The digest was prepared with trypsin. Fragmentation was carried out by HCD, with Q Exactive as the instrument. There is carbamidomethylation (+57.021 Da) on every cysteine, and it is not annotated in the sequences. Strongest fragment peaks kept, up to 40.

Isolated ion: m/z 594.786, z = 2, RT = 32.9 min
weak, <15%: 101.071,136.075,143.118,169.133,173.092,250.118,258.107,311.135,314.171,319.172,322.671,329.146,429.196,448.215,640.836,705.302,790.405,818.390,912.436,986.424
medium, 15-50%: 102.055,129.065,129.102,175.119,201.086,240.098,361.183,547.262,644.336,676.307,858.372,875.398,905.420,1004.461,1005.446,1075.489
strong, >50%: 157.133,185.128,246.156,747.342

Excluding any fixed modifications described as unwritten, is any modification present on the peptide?
The answer is no.

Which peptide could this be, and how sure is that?
LAEQAEWDAR
How sure: 99%

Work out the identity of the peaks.
101.071 [Q immonium]; 102.055 [E immonium]; 157.133 [a2+]; 173.092 [internal AE-CO]; 175.119 [y1+]; 185.128 [b2+]; 201.086 [internal AE]; 240.098 [internal EQ-H2O]; 246.156 [y2+]; 258.107 [internal EQ]; 311.135 [internal AEQ-H2O]; 314.171 [b3+]; 329.146 [internal AEQ]; 361.183 [y3+]; 429.196 [y7-H2O++]; 547.262 [y4+]; 676.307 [y5+]; 747.342 [y6+]; 858.372 [y7-NH3+]; 875.398 [y7+]; 986.424 [y8-H2O+]

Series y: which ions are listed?
y1, y2, y3, y4, y5, y6 and y7.

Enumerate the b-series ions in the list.
b2 and b3.

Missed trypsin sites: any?
Zero missed sites.

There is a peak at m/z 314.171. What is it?
m/z 314.171 is identified as b3+, representing the first 3 residues (LAE), charge 1+.